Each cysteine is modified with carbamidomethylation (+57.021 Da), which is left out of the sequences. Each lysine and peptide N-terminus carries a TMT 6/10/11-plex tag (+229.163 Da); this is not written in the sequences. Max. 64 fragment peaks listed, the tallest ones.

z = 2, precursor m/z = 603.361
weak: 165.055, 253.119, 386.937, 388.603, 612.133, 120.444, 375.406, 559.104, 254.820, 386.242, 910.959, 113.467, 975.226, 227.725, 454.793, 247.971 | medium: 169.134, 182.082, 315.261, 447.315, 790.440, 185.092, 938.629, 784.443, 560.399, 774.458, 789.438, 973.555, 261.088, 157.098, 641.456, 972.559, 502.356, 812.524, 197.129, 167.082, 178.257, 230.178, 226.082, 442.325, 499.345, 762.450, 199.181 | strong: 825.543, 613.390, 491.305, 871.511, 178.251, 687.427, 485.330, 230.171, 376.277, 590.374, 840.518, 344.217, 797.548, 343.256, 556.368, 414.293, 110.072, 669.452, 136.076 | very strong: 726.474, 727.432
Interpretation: LAAQNLLAY
Conf.: 0.99
PTMs: only the fixed ones | Formula: C53[13C]4H93N12[15N]O15 | Intensity explained: 32% | Backbone bonds with an ion: 8 of 8 | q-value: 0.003 | Protein: Glyoxylate/hydroxypyruvate reductase B (Dhaf_2820, B8FXC5) | Residues: 307-315 | Protein's organism: Desulfitobacterium hafniense | Observed mass: 1204.707 Da | Order not fixed by the main ion series: none
Assigned peaks: 182.082 -> y1; 253.119 -> y2; 343.256 -> b1; 414.293 -> b2; 485.330 -> b3; 613.390 -> b4; 727.432 -> b5; 840.518 -> b6; 315.261 -> a1; 812.524 -> a6; 136.076 -> imm. Y; 230.171 -> whole tag

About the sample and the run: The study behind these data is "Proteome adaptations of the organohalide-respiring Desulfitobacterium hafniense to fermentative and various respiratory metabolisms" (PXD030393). organism=Desulfitobacterium hafniense DCB-2. Sample details: strain: DCB-2; material: cells; extract: OFF-Gel peptide fraction; fraction: 04. The protease here was trypsin. Spectra were acquired by HCD fragmentation; the instrument was Orbitrap Fusion Lumos.